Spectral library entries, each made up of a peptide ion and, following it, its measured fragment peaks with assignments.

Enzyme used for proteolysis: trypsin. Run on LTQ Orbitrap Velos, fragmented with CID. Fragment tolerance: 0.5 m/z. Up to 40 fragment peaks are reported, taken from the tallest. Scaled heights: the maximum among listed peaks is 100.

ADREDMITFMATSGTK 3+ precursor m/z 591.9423
productMz = 341.14; int = 23
productMz = 348.19; int = 16; ann = y7^2
productMz = 421.87; int = 15; ann = y8^2
productMz = 426.27; int = 14
productMz = 454.30; int = 19; ann = b4-H2O
productMz = 461.29; int = 18
productMz = 466.84; int = 21; ann = b8^2
productMz = 472.40; int = 18; ann = y9^2
productMz = 478.72; int = 15
productMz = 493.34; int = 17; ann = y5
productMz = 531.37; int = 37; ann = b9-H2O^2
productMz = 535.15; int = 18
productMz = 540.37; int = 37; ann = b9^2
productMz = 564.32; int = 40; ann = y6
productMz = 569.37; int = 64
productMz = 570.41; int = 17
productMz = 574.28; int = 15
productMz = 580.13; int = 29
productMz = 582.60; int = 23
productMz = 583.39; int = 30
productMz = 614.38; int = 100
productMz = 615.40; int = 22
productMz = 641.53; int = 22; ann = b11^2
productMz = 691.97; int = 20; ann = b12^2
productMz = 695.38; int = 39; ann = y7
productMz = 712.71; int = 16
productMz = 723.46; int = 54
productMz = 726.50; int = 17; ann = b13-H2O^2
productMz = 729.39; int = 75
productMz = 730.41; int = 24
productMz = 772.66; int = 15
productMz = 794.11; int = 53
productMz = 829.72; int = 31
productMz = 830.59; int = 14
productMz = 831.46; int = 21; ann = b7
productMz = 842.42; int = 36; ann = y8
productMz = 843.48; int = 15; ann = y8 iso1
productMz = 932.38; int = 14; ann = b8
productMz = 956.56; int = 54
productMz = 957.56; int = 23
How sure: near certain, 99%

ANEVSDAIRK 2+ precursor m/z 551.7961
productMz = 186.03; int = 10; ann = b2
productMz = 294.16; int = 7
productMz = 298.09; int = 12; ann = b3-NH3
productMz = 303.19; int = 9; ann = y2
productMz = 315.09; int = 33; ann = b3
productMz = 369.19; int = 10
productMz = 386.11; int = 7
productMz = 397.22; int = 10; ann = b4-NH3
productMz = 403.17; int = 7
productMz = 414.28; int = 13; ann = b4
productMz = 416.36; int = 6; ann = y3
productMz = 445.21; int = 10
productMz = 450.41; int = 24; ann = y8-H2O^2
productMz = 459.36; int = 32; ann = y8^2
productMz = 487.35; int = 45; ann = y4
productMz = 488.35; int = 14; ann = y4 iso1
productMz = 507.59; int = 7
productMz = 516.42; int = 26; ann = y9^2
productMz = 521.68; int = 12
productMz = 533.42; int = 20
productMz = 534.36; int = 56
productMz = 535.38; int = 8
productMz = 539.26; int = 10
productMz = 542.58; int = 49; ann = precursor-H2O^2
productMz = 543.42; int = 61
productMz = 602.41; int = 22; ann = y5
productMz = 603.43; int = 6; ann = y5 iso1
productMz = 616.26; int = 8; ann = b6
productMz = 671.51; int = 10
productMz = 689.41; int = 100; ann = y6
productMz = 690.43; int = 31; ann = y6 iso1
productMz = 703.01; int = 8
productMz = 717.61; int = 11
productMz = 760.90; int = 9
productMz = 761.62; int = 10
productMz = 788.50; int = 49; ann = y7
productMz = 789.54; int = 17; ann = y7 iso1
productMz = 917.57; int = 17; ann = y8
productMz = 918.58; int = 8; ann = y8 iso1
productMz = 956.57; int = 10; ann = b9
How sure: near certain, 99%

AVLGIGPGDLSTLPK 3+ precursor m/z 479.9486
productMz = 171.04; int = 5; ann = b2
productMz = 244.08; int = 7; ann = y2
productMz = 284.18; int = 4; ann = b3
productMz = 327.16; int = 5
productMz = 329.81; int = 4; ann = y6^2
productMz = 341.32; int = 6; ann = b4
productMz = 417.29; int = 4
productMz = 421.23; int = 3
productMz = 423.36; int = 5
productMz = 426.38; int = 8
productMz = 440.23; int = 4; ann = y4-H2O
productMz = 447.36; int = 10; ann = b10^2
productMz = 452.35; int = 4
productMz = 454.30; int = 46; ann = b5
productMz = 455.24; int = 5
productMz = 458.33; int = 9; ann = y4
productMz = 461.16; int = 9
productMz = 462.30; int = 14
productMz = 463.40; int = 5
productMz = 464.30; int = 7; ann = y9^2
productMz = 466.05; int = 4
productMz = 468.01; int = 35
productMz = 471.01; int = 8
productMz = 483.88; int = 4
productMz = 492.82; int = 100; ann = y10^2
productMz = 511.36; int = 3; ann = b6
productMz = 545.31; int = 28; ann = y5
productMz = 549.46; int = 8; ann = y11^2
productMz = 568.93; int = 6
productMz = 577.21; int = 6
productMz = 577.94; int = 19; ann = y12^2
productMz = 588.99; int = 12; ann = b13-H2O^2
productMz = 590.23; int = 3
productMz = 597.88; int = 4; ann = b13^2
productMz = 616.42; int = 7
productMz = 625.58; int = 17; ann = y13-H2O^2
productMz = 634.52; int = 57; ann = y13^2
productMz = 658.47; int = 5; ann = y6
productMz = 732.55; int = 4
productMz = 780.45; int = 13; ann = b9
How sure: near certain, 99%

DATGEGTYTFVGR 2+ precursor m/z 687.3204
productMz = 232.09; int = 11; ann = y2
productMz = 331.27; int = 7; ann = y3
productMz = 456.25; int = 8; ann = b5-H2O
productMz = 474.24; int = 19; ann = b5
productMz = 478.36; int = 18; ann = y4
productMz = 528.84; int = 7
productMz = 531.53; int = 7
productMz = 573.44; int = 6
productMz = 577.46; int = 7
productMz = 579.38; int = 26; ann = y5
productMz = 585.42; int = 30; ann = y11-H2O^2
productMz = 594.36; int = 46; ann = y11^2
productMz = 596.48; int = 7
productMz = 614.16; int = 14
productMz = 632.30; int = 8; ann = b7
productMz = 656.54; int = 11
productMz = 660.59; int = 8
productMz = 668.61; int = 10
productMz = 669.54; int = 72
productMz = 670.47; int = 8
productMz = 673.55; int = 7
productMz = 677.67; int = 21
productMz = 678.51; int = 100; ann = precursor-H2O^2
productMz = 738.46; int = 7
productMz = 742.51; int = 29; ann = y6
productMz = 743.53; int = 7; ann = y6 iso1
productMz = 777.35; int = 14; ann = b8-H2O
productMz = 795.46; int = 10; ann = b8
productMz = 843.46; int = 22; ann = y7
productMz = 848.47; int = 7
productMz = 878.41; int = 12; ann = b9-H2O
productMz = 882.57; int = 10; ann = y8-H2O
productMz = 896.52; int = 17; ann = b9
productMz = 900.54; int = 67; ann = y8
productMz = 901.54; int = 19; ann = y8 iso1
productMz = 1029.66; int = 11; ann = y9
productMz = 1043.62; int = 7; ann = b10
productMz = 1086.62; int = 18; ann = y10
productMz = 1124.63; int = 14; ann = b11-H2O
productMz = 1142.64; int = 15; ann = b11
How sure: near certain, 99%

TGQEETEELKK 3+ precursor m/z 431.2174
productMz = 159.06; int = 7; ann = b2
productMz = 208.87; int = 3
productMz = 250.12; int = 3
productMz = 287.09; int = 3; ann = b3
productMz = 314.96; int = 2
productMz = 318.91; int = 8
productMz = 320.87; int = 16
productMz = 341.02; int = 7
productMz = 342.05; int = 6
productMz = 343.01; int = 35
productMz = 372.69; int = 8; ann = y9-H2O^3
productMz = 374.29; int = 13; ann = y6^2
productMz = 378.62; int = 7
productMz = 388.27; int = 3
productMz = 410.35; int = 3
productMz = 411.11; int = 3
productMz = 413.20; int = 6
productMz = 414.13; int = 4
productMz = 416.35; int = 4; ann = b4
productMz = 419.55; int = 29
productMz = 421.53; int = 3
productMz = 425.26; int = 8
productMz = 485.56; int = 3
productMz = 494.17; int = 13; ann = y8-H2O^2
productMz = 494.83; int = 5
productMz = 503.41; int = 35; ann = y8^2
productMz = 517.35; int = 6; ann = y4
productMz = 545.23; int = 2; ann = b5
productMz = 549.57; int = 5
productMz = 558.58; int = 57
productMz = 559.35; int = 22
productMz = 567.47; int = 68; ann = y9^2
productMz = 568.32; int = 5
productMz = 578.38; int = 11
productMz = 587.07; int = 7
productMz = 587.78; int = 3
productMz = 595.97; int = 100; ann = y10^2
productMz = 596.86; int = 8
productMz = 646.32; int = 4
productMz = 747.45; int = 2; ann = y6
How sure: near certain, 99%